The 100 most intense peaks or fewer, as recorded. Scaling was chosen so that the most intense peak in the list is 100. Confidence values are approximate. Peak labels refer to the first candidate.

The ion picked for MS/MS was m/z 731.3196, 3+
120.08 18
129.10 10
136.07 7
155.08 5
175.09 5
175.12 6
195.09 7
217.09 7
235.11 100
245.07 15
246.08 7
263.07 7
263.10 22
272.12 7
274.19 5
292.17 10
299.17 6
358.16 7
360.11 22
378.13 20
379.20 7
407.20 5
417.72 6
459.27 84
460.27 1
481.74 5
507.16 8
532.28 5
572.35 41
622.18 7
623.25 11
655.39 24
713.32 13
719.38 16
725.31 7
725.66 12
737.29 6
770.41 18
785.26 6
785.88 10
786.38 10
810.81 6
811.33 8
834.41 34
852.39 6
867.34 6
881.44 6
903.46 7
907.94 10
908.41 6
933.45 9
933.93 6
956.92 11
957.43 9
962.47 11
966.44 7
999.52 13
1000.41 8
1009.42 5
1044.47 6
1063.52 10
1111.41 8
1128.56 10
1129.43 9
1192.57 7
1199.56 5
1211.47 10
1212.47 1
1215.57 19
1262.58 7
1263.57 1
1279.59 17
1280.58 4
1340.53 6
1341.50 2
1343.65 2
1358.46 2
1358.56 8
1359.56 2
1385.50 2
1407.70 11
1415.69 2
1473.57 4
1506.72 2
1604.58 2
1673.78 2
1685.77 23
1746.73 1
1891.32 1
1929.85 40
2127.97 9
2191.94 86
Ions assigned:
175.12,y1
274.19,y2
459.27,y4
572.35,y5
719.38,y6
834.41,y7
417.72,y7(2+)
962.47,y8
481.74,y8(2+)
1063.52,y9
1192.57,y10
1279.59,y11
1407.70,y12
785.88,y13(2+)
1685.77,y14
1929.85,y16
263.10,b2
378.13,b3
507.16,b4
785.26,b6
1129.43,b9
1358.56,b11
1473.57,b12
737.29,b12(2+)
810.81,b13(2+)
867.34,b14(2+)
1009.42,b17(2+)
655.39,y6-CH4SO
770.41,y7-CH4SO
999.52,y9-CH4SO
1128.56,y10-CH4SO
1262.58,y11-NH3
956.92,y16-NH3(2+)
1111.41,b9-H2O
1340.53,b11-H2O
1341.50,b11-NH3
1000.41,b17-H2O(2+)
235.11,a2
725.31,precursor-H2O(3+)
2191.94,precursor
263.07,internal DM(ox)
299.17,internal IGQ
360.11,internal DED
379.20,internal YKS
407.20,internal DYK
120.08,imm. F
136.07,imm. Y
460.27,y4+i
1280.58,y11+i
1359.56,b11+i
Assignment: DFDEDYKSETQDM(ox)IGQVR (0.99)
Mods: oxidation on M13
Chemical formula: C91H138N24O37S
Error: -0.3 ppm
Intensity explained: 74%
Bond coverage: 15 of 17
Order taken from the database: D1-F2, G15-Q16

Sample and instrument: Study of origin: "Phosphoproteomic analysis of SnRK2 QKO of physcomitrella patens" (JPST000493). Sample details: organism: Physcomitrella patens. Digestion enzyme: trypsin. Spectra from TripleTOF 5600.